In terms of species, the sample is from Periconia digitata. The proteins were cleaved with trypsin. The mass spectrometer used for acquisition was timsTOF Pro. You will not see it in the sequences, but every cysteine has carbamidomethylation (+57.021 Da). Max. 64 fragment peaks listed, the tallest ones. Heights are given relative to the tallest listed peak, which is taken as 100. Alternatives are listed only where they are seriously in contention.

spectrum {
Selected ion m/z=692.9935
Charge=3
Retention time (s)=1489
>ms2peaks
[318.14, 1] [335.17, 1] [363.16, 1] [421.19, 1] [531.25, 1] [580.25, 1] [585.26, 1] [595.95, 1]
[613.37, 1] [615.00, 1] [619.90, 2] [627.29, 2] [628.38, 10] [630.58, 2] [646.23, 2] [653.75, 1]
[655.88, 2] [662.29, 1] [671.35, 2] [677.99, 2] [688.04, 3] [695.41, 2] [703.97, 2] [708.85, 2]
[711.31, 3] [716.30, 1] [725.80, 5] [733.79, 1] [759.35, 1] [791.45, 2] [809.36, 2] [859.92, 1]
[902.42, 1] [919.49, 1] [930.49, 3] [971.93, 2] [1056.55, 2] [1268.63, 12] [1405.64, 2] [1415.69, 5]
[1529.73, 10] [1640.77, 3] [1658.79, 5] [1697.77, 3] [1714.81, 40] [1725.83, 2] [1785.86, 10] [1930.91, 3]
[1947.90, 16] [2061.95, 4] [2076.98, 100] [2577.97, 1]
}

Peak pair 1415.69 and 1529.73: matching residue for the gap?
Taking the difference yields 114.04, in agreement with asparagine (N), residue mass 114.04.

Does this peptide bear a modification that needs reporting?
No modifications to list.

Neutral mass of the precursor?
Result 2075.959 Da; calc: (m/z − 1.00728) × 3.

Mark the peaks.
363.16 = b4, 628.38 = y6, 662.29 = b7, 716.30 = b13-H2O++, 791.45 = y7, 809.36 = b8, 919.49 = y8, 1056.55 = y9, 1268.63 = y11, 1415.69 = y12, 1529.73 = y13, 1640.77 = y14-NH3, 1697.77 = y15-NH3, 1714.81 = y15, 1785.86 = y16, 1930.91 = y17-H2O, 2076.98 = parent

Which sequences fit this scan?
AGYAGQNFPDHQYPSIVGR (almost certain)

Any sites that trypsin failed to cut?
No.

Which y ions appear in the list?
y6, y7, y8, y9, y11, y12, y13, y15 and y16.

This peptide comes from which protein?
Actin-related protein 2 (PDIGIT_LOCUS5439, A0A9W4UA15), residues 17 to 35.